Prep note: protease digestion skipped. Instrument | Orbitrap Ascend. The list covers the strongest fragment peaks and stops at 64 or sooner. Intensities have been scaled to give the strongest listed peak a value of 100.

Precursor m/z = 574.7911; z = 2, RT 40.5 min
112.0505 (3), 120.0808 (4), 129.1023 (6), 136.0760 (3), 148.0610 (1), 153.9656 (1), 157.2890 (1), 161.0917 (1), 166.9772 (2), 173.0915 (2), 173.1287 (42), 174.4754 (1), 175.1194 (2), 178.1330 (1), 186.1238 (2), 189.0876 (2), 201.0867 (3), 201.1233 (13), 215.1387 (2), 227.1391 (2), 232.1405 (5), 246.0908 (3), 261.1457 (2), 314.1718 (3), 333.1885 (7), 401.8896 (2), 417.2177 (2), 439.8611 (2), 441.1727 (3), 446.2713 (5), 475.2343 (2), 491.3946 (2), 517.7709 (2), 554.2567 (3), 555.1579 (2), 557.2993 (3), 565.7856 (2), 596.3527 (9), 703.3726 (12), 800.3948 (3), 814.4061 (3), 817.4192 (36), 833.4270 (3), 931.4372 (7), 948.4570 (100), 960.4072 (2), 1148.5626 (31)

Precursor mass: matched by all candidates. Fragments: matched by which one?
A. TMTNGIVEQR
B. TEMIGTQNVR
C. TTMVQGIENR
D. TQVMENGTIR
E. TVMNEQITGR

Answer: E, TVMNEQITGR.

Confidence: almost certain, 99%
Peaks accounted for:
  173.1287 a2
  175.1194 y1
  201.1233 b2
  215.1387 int(IT)
  232.1405 y2
  246.0908 int(MN)
  333.1885 y3
  446.2713 y4
  557.2993 y5-NH3
  565.7856 precursor-H2O++
  703.3726 y6
  800.3948 y7-NH3
  817.4192 y7
  931.4372 y8-NH3
  948.4570 y8